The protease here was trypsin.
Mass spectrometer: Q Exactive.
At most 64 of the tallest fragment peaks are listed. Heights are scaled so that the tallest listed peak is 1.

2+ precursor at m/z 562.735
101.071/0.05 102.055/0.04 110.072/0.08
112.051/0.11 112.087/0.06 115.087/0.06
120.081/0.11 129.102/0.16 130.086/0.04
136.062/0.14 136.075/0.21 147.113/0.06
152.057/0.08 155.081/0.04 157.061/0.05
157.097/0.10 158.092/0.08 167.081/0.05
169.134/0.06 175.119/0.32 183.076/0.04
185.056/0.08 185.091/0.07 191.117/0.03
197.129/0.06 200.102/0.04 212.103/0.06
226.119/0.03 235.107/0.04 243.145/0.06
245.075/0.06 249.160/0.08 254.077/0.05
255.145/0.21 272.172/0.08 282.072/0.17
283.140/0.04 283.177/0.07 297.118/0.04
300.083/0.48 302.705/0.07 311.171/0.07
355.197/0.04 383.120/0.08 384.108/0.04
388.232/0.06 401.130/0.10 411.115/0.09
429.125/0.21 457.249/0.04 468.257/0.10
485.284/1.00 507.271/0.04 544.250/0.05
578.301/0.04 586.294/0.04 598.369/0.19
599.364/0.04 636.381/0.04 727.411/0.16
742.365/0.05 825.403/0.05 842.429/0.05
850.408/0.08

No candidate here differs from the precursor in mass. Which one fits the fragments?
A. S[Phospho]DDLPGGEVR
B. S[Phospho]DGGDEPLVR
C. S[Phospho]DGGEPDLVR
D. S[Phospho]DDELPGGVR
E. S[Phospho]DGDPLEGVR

Answer: D
Matched b and y ion counts: 3 for A, 2 for B, 2 for C, 6 for D and 2 for E.

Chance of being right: 99%
Peak labels: immonium E at 102.055, immonium R-NH3 at 112.087, int. GV-CO at 129.102, int. PG at 155.081, int. GV at 157.097, y1-NH3 at 158.092, y1 at 175.119, b2-H3PO4 at 185.056, int. PGG at 212.103, y5 2+ at 243.145, int. DE at 245.075, b3-H3PO4 at 300.083, int. PGGV at 311.171, y4 at 388.232, b4-H3PO4 at 429.125, y5-NH3 at 468.257, y5 at 485.284, y6 at 598.369, y7 at 727.411, y8-NH3 at 825.403